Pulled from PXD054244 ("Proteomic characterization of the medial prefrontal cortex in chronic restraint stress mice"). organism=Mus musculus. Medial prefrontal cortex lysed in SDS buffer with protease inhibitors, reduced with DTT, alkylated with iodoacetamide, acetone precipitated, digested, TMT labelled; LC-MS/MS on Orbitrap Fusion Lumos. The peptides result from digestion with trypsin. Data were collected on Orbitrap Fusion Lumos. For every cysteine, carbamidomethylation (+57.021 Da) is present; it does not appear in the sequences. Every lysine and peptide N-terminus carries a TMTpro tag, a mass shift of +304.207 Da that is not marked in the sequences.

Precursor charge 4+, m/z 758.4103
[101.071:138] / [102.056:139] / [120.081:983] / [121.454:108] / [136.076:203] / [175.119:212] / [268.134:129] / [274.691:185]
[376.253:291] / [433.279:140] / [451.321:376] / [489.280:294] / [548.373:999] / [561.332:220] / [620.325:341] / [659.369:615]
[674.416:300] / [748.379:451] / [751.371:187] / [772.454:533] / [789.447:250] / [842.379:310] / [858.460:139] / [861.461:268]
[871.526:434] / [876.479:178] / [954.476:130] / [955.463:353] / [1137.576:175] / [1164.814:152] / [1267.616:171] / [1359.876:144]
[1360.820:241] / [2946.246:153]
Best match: APGELVPTSFFIGDQNGEATFPK
Certainty: fairly confident, 90%
Not ruled out: none close
Modifications: only the fixed ones; Theoretical neutral mass: 3029.5995 Da; Intensity explained: 47%; Backbone bonds with an ion: 6 of 22; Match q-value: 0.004; From protein: Centrosomal protein of 170 kDa protein B (Cep170b, Q80U49); Protein positions: 778-800; Observed mass: 3029.612 Da
Assigned peaks: imm Q 101.071; imm E 102.056; imm F 120.081; y2(2+) 274.691; b1 376.253; y1 451.321; y2 548.373; b4 659.369; b5 772.454; b6 871.526